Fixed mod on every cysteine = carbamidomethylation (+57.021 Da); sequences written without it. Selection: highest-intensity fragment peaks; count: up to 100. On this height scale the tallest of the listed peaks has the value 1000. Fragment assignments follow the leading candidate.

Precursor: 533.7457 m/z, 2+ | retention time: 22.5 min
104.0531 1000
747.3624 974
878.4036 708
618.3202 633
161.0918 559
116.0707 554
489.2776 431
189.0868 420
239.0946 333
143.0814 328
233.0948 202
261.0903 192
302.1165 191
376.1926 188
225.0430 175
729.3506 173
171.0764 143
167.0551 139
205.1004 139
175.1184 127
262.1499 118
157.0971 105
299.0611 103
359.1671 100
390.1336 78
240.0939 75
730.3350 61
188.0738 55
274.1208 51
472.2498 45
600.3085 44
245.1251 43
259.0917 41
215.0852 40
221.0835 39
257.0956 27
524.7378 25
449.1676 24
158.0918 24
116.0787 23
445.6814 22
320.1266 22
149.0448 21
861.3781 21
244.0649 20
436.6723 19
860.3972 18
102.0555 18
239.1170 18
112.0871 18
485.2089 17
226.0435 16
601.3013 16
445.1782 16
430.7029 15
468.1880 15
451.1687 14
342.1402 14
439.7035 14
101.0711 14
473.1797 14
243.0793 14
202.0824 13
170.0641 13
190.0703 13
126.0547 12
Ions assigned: 102.06 E immonium | 104.05 M immonium | 112.09 R-NH3 immonium | 158.09 y(1)-NH3 | 161.09 a(2) | 171.08 b(2)-H2O | 175.12 y(1) | 189.09 b(2) | 202.08 int NS | 205.10 int TM-CO | 215.09 int TM-H2O | 233.09 int TM | 245.13 y(2)-NH3 | 259.09 int Q(deam)E | 261.09 int MQ(deam) | 262.15 y(2) | 302.12 b(3)-H2O | 320.13 b(3) | 359.17 y(3)-NH3 | 376.19 y(3) | 390.13 int MQ(deam)E | 430.70 y(7)-H2O²⁺ | 439.70 y(7)²⁺ | 449.17 b(4) | 472.25 y(4)-NH3 | 489.28 y(4) | 524.74 precursor-H2O²⁺ | 600.31 y(5)-H2O | 618.32 y(5) | 729.35 y(6)-H2O | 730.34 y(6)-NH3 | 747.36 y(6) | 860.40 y(7)-H2O | 861.38 y(7)-NH3 | 878.40 y(7)
Possible identities:
- STMQ(deam)ELNSR - very high, 99%
PTMs: deamidation on Q4
Molecular formula: C41H71N13O18S
Calculated monoisotopic mass: 1065.4761 Da
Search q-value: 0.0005
Observed mass: 1065.477 Da

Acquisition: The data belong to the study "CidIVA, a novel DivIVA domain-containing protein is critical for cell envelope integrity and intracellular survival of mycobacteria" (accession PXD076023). Sample conditions: organism: Mycobacterium smegmatis; material: cell lysate immunoprecipitate; treatment: anti-FLAG pull-down; time: 12 h growth. The protease used was trypsin. Instrument: orbitrap (fragmentation by HCD).